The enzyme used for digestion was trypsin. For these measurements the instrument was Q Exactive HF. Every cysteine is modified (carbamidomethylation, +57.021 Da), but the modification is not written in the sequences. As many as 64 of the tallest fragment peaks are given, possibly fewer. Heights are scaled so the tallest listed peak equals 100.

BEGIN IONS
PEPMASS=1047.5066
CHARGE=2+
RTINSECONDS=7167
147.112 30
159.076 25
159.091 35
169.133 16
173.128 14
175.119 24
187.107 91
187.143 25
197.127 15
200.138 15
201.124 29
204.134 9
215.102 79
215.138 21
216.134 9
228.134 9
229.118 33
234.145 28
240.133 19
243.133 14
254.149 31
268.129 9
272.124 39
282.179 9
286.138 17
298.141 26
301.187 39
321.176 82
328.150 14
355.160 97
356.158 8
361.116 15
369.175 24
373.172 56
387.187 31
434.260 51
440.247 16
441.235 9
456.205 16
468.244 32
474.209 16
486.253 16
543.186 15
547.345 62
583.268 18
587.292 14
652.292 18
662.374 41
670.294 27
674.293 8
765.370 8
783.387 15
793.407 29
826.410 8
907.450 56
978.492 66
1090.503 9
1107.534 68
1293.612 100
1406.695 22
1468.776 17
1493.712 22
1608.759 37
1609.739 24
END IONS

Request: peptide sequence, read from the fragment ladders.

Since the precursor at m/z 1047.5066 has charge 2+, its neutral mass is 2092.999 Da.

With water plus a proton (19.018) as the starting point, the y ladder from the C-terminus reads:
y1 147.112: +128.094 = K
y2 234.145: +87.033 = S
y3 321.176: +87.031 = S
y4 434.260: +113.084 = L/I
y5 547.345: +113.085 = L/I
y6 662.374: +115.029 = D
y7 793.407: +131.033 = M
y8 907.450: +114.043 = N
y9 978.492: +71.042 = A
y10 1107.534: +129.042 = E
y11 1293.612: +186.078 = W
y12 1406.695: +113.083 = L/I
y13 1493.712: +87.017 = S
y14 1608.759: +115.047 = D
What is left from the last y ion to MH+: 485.25 = an unread stretch

The b series is read from the N-terminus and starts from a proton (1.007):
b2 215.102: +214.095 = possibly D + V
b3 272.124: +57.022 = G
b4 373.172: +101.048 = T
b5 486.253: +113.081 = L/I

Partial sequence: <214.095>GTLDSLWEANMDLLSSK. Read L as L or I.

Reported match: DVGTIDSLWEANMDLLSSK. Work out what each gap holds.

DV weighs 214.095, for the gap of 214.095.
Whole peptide: calculated 2092.999 Da, measured 2092.999.

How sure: almost certain
Peak labels:
y11: 1293.612
b4-H2O: 355.160
a2: 187.107
y3: 321.176
b2: 215.102
y10: 1107.534
y9: 978.492
y5: 547.345
b4: 373.172
y8: 907.450
y4: 434.260
y6: 662.374
b3: 272.124
y14: 1608.759
Imm-W: 159.091
internal-ID: 229.118
b5-H2O: 468.244
internal-GTID: 387.187
y1: 147.112
internal-SL: 201.124
y7: 793.407
y2: 234.145
internal-GT: 159.076
internal-TI-CO: 187.143
y12: 1406.695
y13: 1493.712
internal-TI: 215.138
b6-H2O: 583.268
b5: 486.253
internal-TI-H2O: 197.127
b8-H2O: 783.387
internal-NMD: 361.116
internal-SL-CO: 173.128
y2-H2O: 216.134
y10-NH3: 1090.503